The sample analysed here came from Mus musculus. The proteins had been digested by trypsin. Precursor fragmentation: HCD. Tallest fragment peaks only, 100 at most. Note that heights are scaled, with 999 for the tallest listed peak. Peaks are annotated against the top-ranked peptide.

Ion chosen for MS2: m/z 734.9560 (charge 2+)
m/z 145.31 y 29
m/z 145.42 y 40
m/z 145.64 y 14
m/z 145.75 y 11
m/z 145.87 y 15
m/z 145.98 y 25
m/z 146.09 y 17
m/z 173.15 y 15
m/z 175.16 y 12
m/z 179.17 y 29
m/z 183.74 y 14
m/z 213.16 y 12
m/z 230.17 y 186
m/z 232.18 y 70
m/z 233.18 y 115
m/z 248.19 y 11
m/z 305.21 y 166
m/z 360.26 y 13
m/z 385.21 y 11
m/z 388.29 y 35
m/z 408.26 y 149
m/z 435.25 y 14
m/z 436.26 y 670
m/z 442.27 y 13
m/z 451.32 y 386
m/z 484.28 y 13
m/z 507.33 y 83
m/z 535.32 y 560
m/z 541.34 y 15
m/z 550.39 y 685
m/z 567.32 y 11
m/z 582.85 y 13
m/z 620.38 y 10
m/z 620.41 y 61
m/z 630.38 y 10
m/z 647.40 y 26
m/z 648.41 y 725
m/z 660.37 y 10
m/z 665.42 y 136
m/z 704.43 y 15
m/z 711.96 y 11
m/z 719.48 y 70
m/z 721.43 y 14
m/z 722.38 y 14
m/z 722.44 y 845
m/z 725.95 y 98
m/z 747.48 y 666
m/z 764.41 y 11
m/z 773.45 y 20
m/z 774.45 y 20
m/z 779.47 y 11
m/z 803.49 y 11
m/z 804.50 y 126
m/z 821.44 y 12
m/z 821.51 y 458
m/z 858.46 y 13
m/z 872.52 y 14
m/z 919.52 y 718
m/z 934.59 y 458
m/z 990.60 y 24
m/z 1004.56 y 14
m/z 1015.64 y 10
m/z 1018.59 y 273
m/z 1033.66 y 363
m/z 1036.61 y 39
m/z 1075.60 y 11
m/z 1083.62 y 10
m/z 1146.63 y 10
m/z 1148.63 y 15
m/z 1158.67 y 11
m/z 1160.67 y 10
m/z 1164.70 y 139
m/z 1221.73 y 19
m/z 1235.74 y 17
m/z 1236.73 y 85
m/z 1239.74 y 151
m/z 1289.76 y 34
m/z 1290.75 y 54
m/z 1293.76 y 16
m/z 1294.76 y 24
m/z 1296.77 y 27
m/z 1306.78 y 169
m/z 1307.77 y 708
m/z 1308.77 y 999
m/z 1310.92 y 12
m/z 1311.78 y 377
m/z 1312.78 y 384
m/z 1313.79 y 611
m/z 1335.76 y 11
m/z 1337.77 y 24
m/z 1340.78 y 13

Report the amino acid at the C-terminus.
That is lysine (K).

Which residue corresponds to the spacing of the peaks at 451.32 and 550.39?
Spacing 99.07 -> valine (V), residue mass 99.07.

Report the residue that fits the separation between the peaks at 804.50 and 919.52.
A difference of 115.02 is observed; it matches aspartate (D), residue mass 115.03.

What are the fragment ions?
y4 at 722.44 | b3 at 648.41 | b6 at 919.52 | y2 at 550.39 | b1 at 436.26 | b4 at 747.48 | b2 at 535.32 | y5 at 821.51 | y6 at 934.59 | y1 at 451.32 | y7 at 1033.66 | b7 at 1018.59 | cleaved tag at 305.21 | a1 at 408.26 | y3 at 665.42 | b5 at 804.50 | p-H2O++ at 725.95 | a2 at 507.33 | a4 at 719.48 | a3 at 620.41 | y3-H2O at 647.40 | a7 at 990.60 | y4-H2O at 704.43 | internal VL at 213.16 | y5-H2O at 803.49 | internal LVGD at 385.21 | y7-H2O at 1015.64

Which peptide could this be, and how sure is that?
(+304.21)-MVLVGDVK(+304.21)
Confidence: 99%

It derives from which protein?
Ribose-phosphate pyrophosphokinase 1 (Prps1, Q9D7G0), residues 205 to 212 (shared; other genes: 3).

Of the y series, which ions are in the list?
y1, y2, y3, y4, y5, y6 and y7.

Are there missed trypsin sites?
Zero missed sites.

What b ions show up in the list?
b1, b2, b3, b4, b5, b6 and b7.